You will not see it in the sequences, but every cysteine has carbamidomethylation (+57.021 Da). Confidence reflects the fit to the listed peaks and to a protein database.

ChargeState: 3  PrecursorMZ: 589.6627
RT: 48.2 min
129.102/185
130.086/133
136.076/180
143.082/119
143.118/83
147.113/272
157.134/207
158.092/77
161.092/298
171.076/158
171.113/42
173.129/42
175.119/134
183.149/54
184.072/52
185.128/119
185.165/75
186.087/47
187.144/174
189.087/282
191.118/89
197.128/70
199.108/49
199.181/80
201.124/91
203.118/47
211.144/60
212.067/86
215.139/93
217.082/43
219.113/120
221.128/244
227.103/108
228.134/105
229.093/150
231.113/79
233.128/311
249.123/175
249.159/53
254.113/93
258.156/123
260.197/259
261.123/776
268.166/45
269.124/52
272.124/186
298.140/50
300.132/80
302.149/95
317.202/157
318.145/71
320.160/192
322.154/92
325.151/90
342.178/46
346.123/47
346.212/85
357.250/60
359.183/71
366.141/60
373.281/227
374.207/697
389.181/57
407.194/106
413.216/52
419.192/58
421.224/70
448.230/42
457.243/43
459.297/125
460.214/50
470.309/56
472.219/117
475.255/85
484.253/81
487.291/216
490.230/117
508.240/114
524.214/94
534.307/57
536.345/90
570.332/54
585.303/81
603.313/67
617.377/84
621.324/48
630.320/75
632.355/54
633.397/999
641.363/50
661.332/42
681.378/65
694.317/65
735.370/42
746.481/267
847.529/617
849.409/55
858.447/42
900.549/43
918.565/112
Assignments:
y1 +K 147.113
y2 +I 260.197
y3 +I 373.281
y3^2+ 187.144
y4 +Y 536.345
y5 +P 633.397
y5^2+ 317.202
y6 +L 746.481
y7 +T 847.529
y8 +A 918.565
b2 +TS 189.087
b5 +TFA 508.240
b6 +L 621.324
b7 +N 735.370
b8 +N 849.409
y1-18 129.102
y1-17 130.086
y8-18 900.549
b2-18 171.076
b3-18 272.124
b4-18 419.192
b5-18 490.230
b6-18 603.313
a2 161.092
int NNA 300.132
int TFA-18 302.149
int TFA 320.160
int LNN 342.178
int LPY 374.207
int STFA 407.194
int ALNN 413.216
int TLPY 475.255
int LPYI 487.291
immonium Y 136.076
Peptide: TSTFALNNATLPYIIK
P(correct): 0.99
Modifications: none
Molecular formula: C82H131N19O24
Theoretical neutral mass: 1765.9614 Da
Protein match: Alanine dehydrogenase (aladh, B6ENN0)
Location: 308-323
Species: Aliivibrio salmonicida
Observed mass: 1765.966 Da
Order taken from the database: T1-S2, T3-A5

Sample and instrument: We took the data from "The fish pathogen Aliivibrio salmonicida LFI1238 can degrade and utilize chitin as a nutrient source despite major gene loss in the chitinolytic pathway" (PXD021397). Source species: Aliivibrio salmonicida LFI1238. Recorded for this sample: strain: LFI1238; medium: minimal medium with 1% beta-chitin as sole carbon source; time: mid-exponential phase. The protease here was trypsin. Spectra from Q Exactive, fragmentation method HCD.